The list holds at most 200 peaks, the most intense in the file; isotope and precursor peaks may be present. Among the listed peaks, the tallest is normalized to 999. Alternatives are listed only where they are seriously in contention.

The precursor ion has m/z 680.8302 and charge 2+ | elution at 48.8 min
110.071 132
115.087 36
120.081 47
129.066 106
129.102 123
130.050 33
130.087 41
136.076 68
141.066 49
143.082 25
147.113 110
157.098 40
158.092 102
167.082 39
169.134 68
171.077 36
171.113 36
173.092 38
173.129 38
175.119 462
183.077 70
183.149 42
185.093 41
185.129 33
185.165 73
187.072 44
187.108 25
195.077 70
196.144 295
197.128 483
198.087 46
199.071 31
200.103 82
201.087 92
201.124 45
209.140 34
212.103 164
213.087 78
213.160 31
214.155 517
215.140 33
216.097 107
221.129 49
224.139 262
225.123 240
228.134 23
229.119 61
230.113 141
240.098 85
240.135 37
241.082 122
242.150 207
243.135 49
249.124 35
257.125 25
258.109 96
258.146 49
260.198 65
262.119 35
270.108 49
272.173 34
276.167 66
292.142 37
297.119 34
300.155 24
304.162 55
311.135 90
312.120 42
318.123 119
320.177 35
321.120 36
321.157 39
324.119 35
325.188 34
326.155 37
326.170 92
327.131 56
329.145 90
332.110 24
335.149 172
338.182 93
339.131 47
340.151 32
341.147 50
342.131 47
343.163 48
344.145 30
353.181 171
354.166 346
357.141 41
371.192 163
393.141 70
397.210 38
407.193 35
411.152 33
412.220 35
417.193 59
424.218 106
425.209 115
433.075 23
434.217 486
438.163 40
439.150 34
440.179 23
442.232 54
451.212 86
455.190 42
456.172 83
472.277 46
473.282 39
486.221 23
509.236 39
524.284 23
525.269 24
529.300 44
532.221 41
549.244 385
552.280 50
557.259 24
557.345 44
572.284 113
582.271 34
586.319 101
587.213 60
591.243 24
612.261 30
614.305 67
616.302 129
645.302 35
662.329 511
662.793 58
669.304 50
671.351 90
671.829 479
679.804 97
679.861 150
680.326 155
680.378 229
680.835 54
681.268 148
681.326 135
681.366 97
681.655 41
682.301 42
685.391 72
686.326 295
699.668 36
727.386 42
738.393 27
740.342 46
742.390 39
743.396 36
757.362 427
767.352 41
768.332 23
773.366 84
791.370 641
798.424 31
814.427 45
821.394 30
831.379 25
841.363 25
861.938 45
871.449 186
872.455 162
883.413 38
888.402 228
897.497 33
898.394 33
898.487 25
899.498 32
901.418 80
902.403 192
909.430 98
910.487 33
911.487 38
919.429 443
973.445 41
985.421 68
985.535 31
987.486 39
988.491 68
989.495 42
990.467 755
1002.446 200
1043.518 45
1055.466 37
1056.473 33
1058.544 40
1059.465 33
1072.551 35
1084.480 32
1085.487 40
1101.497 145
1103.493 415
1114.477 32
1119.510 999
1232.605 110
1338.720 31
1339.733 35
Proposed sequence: QLEAQELDVC[Carbamidomethyl]R (0.99)
Modifications: carbamidomethylation on C10
Elemental formula: C55H93N17O21S
Theoretical neutral mass: 1359.6453 Da
Matched intensity: 48%
Cleavages seen: 9 of 10
Protein's organism: Homo sapiens
Neutral mass: 1359.646 Da
Order not fixed by the main ion series: Q1-L2
Annotated peaks: 1119.510 y9 | 990.467 y8 | 791.370 y6 | 214.155 a2 | 662.329 y5 | 434.217 y3 | 671.829 precursor-H2O²⁺ | 175.119 y1 | 919.429 y7 | 549.244 y4 | 354.166 b3-NH3 | 224.139 b2-H2O | 225.123 b2-NH3 | 242.150 b2 | 902.403 y7-NH3 | 335.149 y2 | 353.181 b3-H2O | 371.192 b3 | 1101.497 y9-H2O | 230.113 internal QE-CO | 318.123 y2-NH3 | 424.218 b4-H2O | 158.092 y1-NH3 | 909.430 b8-H2O | 258.109 internal QE | 201.087 internal EA | 311.135 internal EAQ-H2O | 329.145 internal EAQ | 451.212 y7-H2O²⁺ | 240.098 internal QE-H2O | 773.366 y6-H2O | 200.103 internal AQ | 901.418 y7-H2O | 183.077 internal EA-H2O | 229.119 internal LD | 417.193 y3-NH3 | 442.232 b4 | 552.280 b5-H2O | 243.135 internal LE | 201.124 internal LD-CO | 973.445 y8-NH3 | 532.221 y4-NH3 | 173.092 internal EA-CO | 645.302 y5-NH3 | 215.140 internal LE-CO | 486.221 internal QELD

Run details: This sample is of Homo sapiens origin. Recorded for this sample: clinical group: histologically normal; time: adult; material: ovary; extract: SDS-PAGE gel protein fractionation; method: gel fractionation, LTQ Orbitrap Elite; fraction: 06. The digestion used trypsin. Peptide fragmentation: HCD.